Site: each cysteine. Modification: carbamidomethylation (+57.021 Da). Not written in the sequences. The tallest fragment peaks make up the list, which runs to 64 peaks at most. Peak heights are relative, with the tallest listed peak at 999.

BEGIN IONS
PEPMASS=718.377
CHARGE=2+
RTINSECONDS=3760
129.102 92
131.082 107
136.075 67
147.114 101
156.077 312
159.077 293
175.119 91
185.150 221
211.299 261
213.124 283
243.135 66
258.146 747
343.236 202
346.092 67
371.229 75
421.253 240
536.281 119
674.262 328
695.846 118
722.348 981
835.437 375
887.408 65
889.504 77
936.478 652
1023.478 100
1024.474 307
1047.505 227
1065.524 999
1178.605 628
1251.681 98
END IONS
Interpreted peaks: 175.12 y1 +R; 421.25 y3 +FV; 536.28 y4 +D; 722.35 y6 +GE; 835.44 y7 +L; 936.48 y8 +T; 1065.52 y9 +E; 1178.61 y10 +I; 159.08 b2 +SA; 258.15 b3 +V; 371.23 b4 +I; 1047.51 y9-H2O; 131.08 a2; 343.24 a4; 243.14 int IE
Top candidate: SAVIETLGEDFVR
ID confidence: 0.99
Modifications: none
Formula: C63H102N16O22
Calculated mass: 1434.7355 Da
Explained intensity: 70%
Bond coverage: 9 of 12
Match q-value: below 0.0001
Protein: Peptide ABC transporter, permease protein (BruAb2_0951, Q576V1)
Organism: Brucella abortus
Neutral mass: 1434.739 Da
Order taken from the database: S1-A2, G8-E9, F11-V12

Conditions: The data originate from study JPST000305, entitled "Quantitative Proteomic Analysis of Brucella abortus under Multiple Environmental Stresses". The analysed material came from Brucella abortus. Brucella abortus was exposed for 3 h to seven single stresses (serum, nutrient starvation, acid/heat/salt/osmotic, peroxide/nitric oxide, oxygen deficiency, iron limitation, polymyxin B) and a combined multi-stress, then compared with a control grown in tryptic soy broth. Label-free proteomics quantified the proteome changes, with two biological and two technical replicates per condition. Recorded for this sample: strain: 104-M; material: cells. The digesting enzyme was trypsin. Data acquired on Q Exactive.